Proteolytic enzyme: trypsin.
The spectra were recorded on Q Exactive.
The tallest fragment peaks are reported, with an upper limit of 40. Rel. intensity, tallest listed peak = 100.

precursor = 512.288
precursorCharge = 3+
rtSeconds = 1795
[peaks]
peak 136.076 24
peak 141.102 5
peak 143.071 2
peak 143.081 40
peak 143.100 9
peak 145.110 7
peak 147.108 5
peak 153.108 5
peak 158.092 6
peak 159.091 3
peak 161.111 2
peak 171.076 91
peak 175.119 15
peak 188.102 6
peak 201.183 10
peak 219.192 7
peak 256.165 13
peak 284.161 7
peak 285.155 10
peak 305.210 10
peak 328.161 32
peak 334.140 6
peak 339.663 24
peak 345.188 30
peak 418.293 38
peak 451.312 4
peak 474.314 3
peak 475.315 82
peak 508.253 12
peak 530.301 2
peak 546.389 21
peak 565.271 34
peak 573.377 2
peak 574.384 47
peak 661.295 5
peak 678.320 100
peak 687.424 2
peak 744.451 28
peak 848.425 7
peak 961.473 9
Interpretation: [+304.2054]-LGVP[+15.9949]GLP[+15.9949]GYP[+15.9949]GR [0.75]
Measured neutral mass: 1533.842 Da
Labelled peaks: imm. Y = 136.076, int(P[+15.9949]G-CO) = 143.081, y1-NH3 = 158.092, int(P[+15.9949]G) = 171.076, y1 = 175.119, int(P[+15.9949]GL) = 284.161, cleaved tag = 305.210, y3-NH3 = 328.161, int(P[+15.9949]GY) = 334.140, y6 2+ = 339.663, y3 = 345.188, b1 = 418.293, b2 = 475.315, y4 = 508.253, a3 = 546.389, y5 = 565.271, b3 = 574.384, y6-NH3 = 661.295, y6 = 678.320, b4 = 687.424, b5 = 744.451, y8 = 848.425, y9 = 961.473